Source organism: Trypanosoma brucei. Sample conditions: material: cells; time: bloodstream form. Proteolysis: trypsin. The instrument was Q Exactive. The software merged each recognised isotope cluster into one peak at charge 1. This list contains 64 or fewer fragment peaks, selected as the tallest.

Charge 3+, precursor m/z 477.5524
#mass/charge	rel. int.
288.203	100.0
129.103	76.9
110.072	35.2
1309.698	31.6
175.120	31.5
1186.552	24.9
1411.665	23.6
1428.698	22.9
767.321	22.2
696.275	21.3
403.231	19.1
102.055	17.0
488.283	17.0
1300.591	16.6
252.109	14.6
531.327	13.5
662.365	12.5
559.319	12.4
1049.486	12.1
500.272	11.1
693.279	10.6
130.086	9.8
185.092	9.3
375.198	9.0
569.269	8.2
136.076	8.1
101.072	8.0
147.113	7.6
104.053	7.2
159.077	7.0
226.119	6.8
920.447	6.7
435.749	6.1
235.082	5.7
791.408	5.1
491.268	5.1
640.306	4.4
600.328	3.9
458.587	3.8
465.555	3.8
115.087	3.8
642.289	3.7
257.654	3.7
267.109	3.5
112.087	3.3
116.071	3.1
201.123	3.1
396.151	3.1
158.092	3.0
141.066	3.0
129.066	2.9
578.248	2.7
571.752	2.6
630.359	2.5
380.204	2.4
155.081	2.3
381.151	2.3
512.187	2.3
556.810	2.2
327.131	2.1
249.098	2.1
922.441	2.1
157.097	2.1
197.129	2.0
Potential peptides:
* TTSVC[+57.0215]M[+15.9949]AEVNFR, probability 90%
Precursor mass error: +1.7 ppm
Protein match: Peroxin/Ferlin domain-containing protein (Tb08.26E13.190, Q57X24)
Residues: 2254-2265
Observed mass: 1429.635 Da
Order not fixed by the main ion series: T1-M6, E8-F11
Ion assignments: 102.055 is Imm-E | 104.053 is Imm-M | 112.087 is Imm-R-NH3 | 158.092 is y1-NH3 | 175.120 is y1 | 185.092 is b2-H2O | 696.275 is b6 | 767.321 is b7